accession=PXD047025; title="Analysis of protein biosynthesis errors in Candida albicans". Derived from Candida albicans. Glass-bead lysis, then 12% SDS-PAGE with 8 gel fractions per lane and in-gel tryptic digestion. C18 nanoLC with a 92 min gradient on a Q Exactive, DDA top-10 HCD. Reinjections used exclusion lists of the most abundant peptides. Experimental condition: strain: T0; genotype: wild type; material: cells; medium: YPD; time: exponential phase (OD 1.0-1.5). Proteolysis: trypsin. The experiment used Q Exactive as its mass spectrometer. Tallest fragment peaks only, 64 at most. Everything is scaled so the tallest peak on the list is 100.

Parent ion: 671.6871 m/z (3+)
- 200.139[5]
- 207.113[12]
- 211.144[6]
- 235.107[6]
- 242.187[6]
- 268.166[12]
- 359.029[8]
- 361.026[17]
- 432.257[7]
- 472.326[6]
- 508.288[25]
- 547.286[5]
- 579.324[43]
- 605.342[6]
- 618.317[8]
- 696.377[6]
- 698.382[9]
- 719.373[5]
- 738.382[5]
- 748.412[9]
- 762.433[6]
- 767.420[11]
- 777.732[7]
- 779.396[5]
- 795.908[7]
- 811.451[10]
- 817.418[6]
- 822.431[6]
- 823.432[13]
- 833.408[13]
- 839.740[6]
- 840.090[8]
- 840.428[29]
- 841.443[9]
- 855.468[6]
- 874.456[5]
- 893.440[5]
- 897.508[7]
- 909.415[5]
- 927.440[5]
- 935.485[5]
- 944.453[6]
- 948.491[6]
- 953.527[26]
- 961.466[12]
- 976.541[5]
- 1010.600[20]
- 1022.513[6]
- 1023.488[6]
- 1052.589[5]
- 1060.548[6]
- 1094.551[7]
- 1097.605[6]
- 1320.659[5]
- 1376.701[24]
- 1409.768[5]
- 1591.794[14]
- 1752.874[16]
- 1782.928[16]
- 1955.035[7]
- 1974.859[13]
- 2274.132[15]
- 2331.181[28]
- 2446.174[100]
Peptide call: HLQVAFSGLVQNTADSLGR (99%)
Calculated monoisotopic mass: 2012.0439 Da | Precursor mass error: -2.2 ppm | Explained intensity: 20% | Backbone bonds with an ion: 9 of 18 | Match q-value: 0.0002 | Protein match: 2-isopropylmalate synthase (LEU4, Q5AB86) | Location: 422-440 | Protein's organism: Candida albicans | Observed mass: 2012.039 Da | Order not shown by the fragments: H1-F6, S7-G8, S16-R19
Identified fragments: y(4) (432.257), y(5) (547.286), y(6) (618.317), b(6) (696.377), b(13) 2+ (698.382), y(7) (719.373), b(8)-H2O (822.431), y(8) (833.408), b(8) (840.428), y(9)-NH3 (944.453), b(9) (953.527), y(9) (961.466), b(10) (1052.589), y(10) (1060.548)